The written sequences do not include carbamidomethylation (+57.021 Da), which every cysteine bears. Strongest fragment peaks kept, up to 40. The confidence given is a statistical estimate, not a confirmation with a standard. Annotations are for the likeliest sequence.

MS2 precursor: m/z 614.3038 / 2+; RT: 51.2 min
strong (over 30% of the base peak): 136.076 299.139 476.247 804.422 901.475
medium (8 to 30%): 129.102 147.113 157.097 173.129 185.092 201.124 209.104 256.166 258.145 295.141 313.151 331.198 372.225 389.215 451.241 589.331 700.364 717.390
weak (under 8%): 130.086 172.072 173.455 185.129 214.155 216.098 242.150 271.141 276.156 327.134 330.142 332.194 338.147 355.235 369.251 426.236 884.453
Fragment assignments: y1 +K = 147.113, y3 +GQ = 332.194, y4 +G = 389.215, y5 +S = 476.247, y6 +L = 589.331, y7 +Q = 717.390, y8 +S = 804.422, y9 +P = 901.475, y9^2+ = 451.241, b2 +YY = 327.134, y1-H2O = 129.102, y1-NH3 = 130.086, y2-NH3 = 258.145, y7-NH3 = 700.364, y9-NH3 = 884.453, a2 = 299.139, internal PS-CO = 157.097, internal LS-CO = 173.129, internal PS = 185.092, internal LS = 201.124, internal QL-CO = 214.155, internal SQ = 216.098, internal QL = 242.150, internal PSQ-H2O = 295.141, internal PSQ = 313.151, internal SGGQ = 330.142, internal PSQL = 426.236, Imm-Y = 136.076
Likeliest peptide: YYPSQLSGGQK, 99%
PTMs: none
Mass error: -0.1 ppm
Matched intensity: 86%
Bond coverage: 8 of 10
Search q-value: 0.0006
Protein: Methionine import ATP-binding protein MetN (metN, Q8RFN2)
Measured neutral mass: 1226.593 Da

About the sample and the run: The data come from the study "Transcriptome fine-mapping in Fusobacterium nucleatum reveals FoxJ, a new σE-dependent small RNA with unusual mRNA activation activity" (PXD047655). Origin (species): Fusobacterium nucleatum subsp. nucleatum ATCC 23726. Recorded for this sample: strain: ATCC 23726; material: cells; genome: NZ_CP028109.1. Proteolysis was carried out with trypsin. Tandem mass spectra were obtained on Orbitrap Fusion by means of HCD fragmentation.